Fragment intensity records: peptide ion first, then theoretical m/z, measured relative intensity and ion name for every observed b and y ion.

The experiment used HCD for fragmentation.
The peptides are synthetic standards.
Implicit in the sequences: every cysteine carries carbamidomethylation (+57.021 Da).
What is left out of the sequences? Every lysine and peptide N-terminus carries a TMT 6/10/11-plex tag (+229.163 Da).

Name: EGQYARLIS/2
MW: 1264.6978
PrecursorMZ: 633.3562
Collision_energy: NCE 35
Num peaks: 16
106.050 1 y1
219.134 7 y2
359.213 22 b1
416.234 6 b2
454.253 5 y8^2
467.751 100 b6^2
488.319 5 y4
524.293 46 b7^2
544.293 34 b3
559.356 4 y5
580.835 64 b8^2
707.356 35 b4
722.420 9 y6
778.393 15 b5
850.478 4 y7
907.500 31 y8

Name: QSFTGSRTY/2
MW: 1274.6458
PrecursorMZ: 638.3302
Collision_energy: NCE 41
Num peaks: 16
182.081 42 y1
283.129 37 y2
358.229 93 b1
439.230 11 y3
445.261 100 b2
497.269 19 b7^2
526.262 11 y4
547.793 11 b8^2
583.283 28 y5
592.329 86 b3
684.331 29 y6
693.377 79 b4
750.398 73 b5
831.400 32 y7
837.430 57 b6
918.432 79 y8

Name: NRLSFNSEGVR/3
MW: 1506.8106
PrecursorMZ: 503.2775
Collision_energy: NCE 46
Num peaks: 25
175.119 100 y1
250.661 17 b2^2
274.187 5 y2
307.203 3 b3^2
331.209 57 y3
344.213 25 b1
350.719 5 b4^2
424.253 9 b5^2
460.251 14 y4
481.274 22 b6^2
500.314 3 b2
524.790 14 b7^2
547.283 30 y5
582.810 1 y10^2
589.312 19 b8^2
617.823 11 b9^2
661.326 31 y6
667.357 4 b10^2
700.430 2 b4
808.395 16 y7
847.499 3 b5
895.427 23 y8
961.542 1 b6
1008.511 10 y9
1177.616 2 b8

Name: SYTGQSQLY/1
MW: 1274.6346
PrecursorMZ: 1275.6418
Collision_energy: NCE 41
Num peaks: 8
182.081 4 y1
317.202 100 b1
480.266 54 b2
581.313 41 b3
638.335 38 b4
766.393 39 b5
853.425 17 b6
981.484 5 b7

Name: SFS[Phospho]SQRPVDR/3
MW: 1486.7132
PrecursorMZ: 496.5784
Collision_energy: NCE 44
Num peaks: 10
175.119 100 y1
243.637 9 y4^2
290.146 10 y2
317.202 28 b1
321.688 3 y5^2
385.717 2 y6^2
389.214 12 y3
429.233 4 y7^2
486.267 78 y4
599.795 2 b8^2

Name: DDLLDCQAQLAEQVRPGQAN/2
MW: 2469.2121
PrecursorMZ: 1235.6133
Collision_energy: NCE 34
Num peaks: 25
345.197 29 b1
460.224 88 b2
486.231 21 y5
573.308 31 b3
642.332 10 y6
686.392 33 b4
741.400 8 y7
801.419 100 b5
869.459 15 y8
961.450 8 b6
993.002 10 b15^2
998.501 15 y9
1069.538 21 y10
1089.508 19 b7
1134.068 8 b18^2
1160.546 15 b8
1169.587 6 b19^2
1182.623 15 y11
1288.604 15 b9
1310.681 10 y12
1381.718 10 y13
1401.688 10 b10
1472.725 4 b11
1509.777 6 y14
1669.807 15 y15

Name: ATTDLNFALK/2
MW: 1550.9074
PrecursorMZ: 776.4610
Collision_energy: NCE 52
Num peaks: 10
301.207 57 b1
376.276 22 y1
402.255 24 b2
489.360 6 y2
503.303 11 b3
560.397 3 y3
618.330 100 b4
731.414 10 b5
845.457 13 b6
992.525 1 b7

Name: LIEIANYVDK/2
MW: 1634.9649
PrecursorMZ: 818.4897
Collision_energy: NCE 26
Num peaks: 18
343.254 41 b1
376.276 100 y1
456.338 35 b2
491.303 22 y2
585.381 42 b3
590.371 15 y3
698.465 37 b4
753.434 12 y4
769.502 27 b5
867.477 28 y5
883.545 15 b6
938.514 44 y6
1046.608 17 b7
1051.599 28 y7
1145.677 16 b8
1180.641 31 y8
1260.704 63 b9
1293.725 35 y9

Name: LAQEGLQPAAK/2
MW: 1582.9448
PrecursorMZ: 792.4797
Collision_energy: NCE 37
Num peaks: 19
343.254 45 b1
376.276 42 y1
414.291 32 b2
447.313 28 y2
518.350 7 y3
542.350 27 b3
615.403 100 y4
671.393 23 b4
728.414 33 b5
743.461 9 y5
841.498 30 b6
856.545 3 y6
913.567 15 y7
969.557 38 b7
1042.609 7 y8
1137.646 5 b9
1170.668 3 y9
1208.684 4 b10
1241.705 7 y10

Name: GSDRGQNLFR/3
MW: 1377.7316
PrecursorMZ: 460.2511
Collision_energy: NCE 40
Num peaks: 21
175.119 100 y1
287.192 11 b1
322.187 30 y2
323.180 13 b4^2
351.690 6 b5^2
374.224 20 b2
415.720 21 b6^2
435.271 21 y3
445.751 27 y7^2
472.741 94 b7^2
489.251 57 b3
503.265 3 y8^2
529.283 12 b8^2
546.781 3 y9^2
549.314 30 y4
677.373 9 y5
702.373 10 b5
734.394 41 y6
830.432 2 b6
944.475 6 b7
1005.522 1 y8